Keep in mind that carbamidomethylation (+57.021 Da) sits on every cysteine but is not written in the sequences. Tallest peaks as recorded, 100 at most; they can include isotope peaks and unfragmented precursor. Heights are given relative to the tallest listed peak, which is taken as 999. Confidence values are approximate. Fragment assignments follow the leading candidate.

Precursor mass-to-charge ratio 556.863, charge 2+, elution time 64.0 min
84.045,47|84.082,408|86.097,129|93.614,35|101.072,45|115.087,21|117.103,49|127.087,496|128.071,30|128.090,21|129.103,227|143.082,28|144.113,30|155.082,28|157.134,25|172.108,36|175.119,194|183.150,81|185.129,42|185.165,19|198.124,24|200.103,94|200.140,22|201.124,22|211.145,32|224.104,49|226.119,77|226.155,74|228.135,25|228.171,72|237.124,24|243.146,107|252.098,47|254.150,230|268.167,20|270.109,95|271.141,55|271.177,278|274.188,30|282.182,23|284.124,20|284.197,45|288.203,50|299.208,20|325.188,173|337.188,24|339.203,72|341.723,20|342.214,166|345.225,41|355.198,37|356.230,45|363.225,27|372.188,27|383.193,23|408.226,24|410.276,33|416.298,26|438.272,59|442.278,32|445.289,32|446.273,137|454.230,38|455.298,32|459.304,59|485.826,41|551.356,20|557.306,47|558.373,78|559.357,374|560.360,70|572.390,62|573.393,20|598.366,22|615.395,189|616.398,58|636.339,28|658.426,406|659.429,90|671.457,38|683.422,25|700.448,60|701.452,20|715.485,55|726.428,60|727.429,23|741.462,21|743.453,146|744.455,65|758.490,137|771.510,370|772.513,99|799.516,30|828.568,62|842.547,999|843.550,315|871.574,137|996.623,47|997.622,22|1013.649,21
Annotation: 175.119 y1 +R, 274.188 y2 +V, 345.225 y3 +A, 446.273 y4 +T, 559.357 y5 +L, 658.426 y6 +V, 771.510 y7 +L, 842.547 y8 +A, 1013.649 y9 +K[Carbamyl], 271.177 b2 +VK[Carbamyl], 342.214 b3 +A, 455.298 b4 +L, 996.623 y9-NH3, 254.150 b2-NH3, 325.188 b3-NH3, 438.272 b4-NH3, 157.134 int. AL-CO, 185.129 int. AL, 243.146 int. K[Carbamyl]A, 284.197 int. ALV, 356.230 int. K[Carbamyl]AL, 86.097 imm. L/I, 560.360 y5 isotope, 659.429 y6 isotope, 772.513 y7 isotope, 843.550 y8 isotope, 997.622 y9-NH3 isotope
Potential peptides:
- VK[Carbamyl]ALVLTAVR	fairly high
PTMs: carbamylation on K2
Molecular formula: C50H93N15O13
Calculated mass: 1111.7077 Da
Explained intensity: 51%
Cleavages seen: 9 of 9
Species: Methanococcus maripaludis
Neutral mass: 1111.711 Da
Order not fixed by the main ion series: none

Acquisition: The sample is from Methanococcus maripaludis. Cell pellets lysed in urea/thiourea, reduced with DTT, alkylated with iodoacetamide, trypsin digested, ZipTip C18 desalted; nanoLC on Acclaim PepMap C18 with label-free DDA on a Q Exactive HF via NanoMate. Sample conditions: strain: JJ (DSM 2067); genome: CP026606; material: cells; medium: McSe medium. The sample was digested using trypsin. Fragmentation was done with HCD.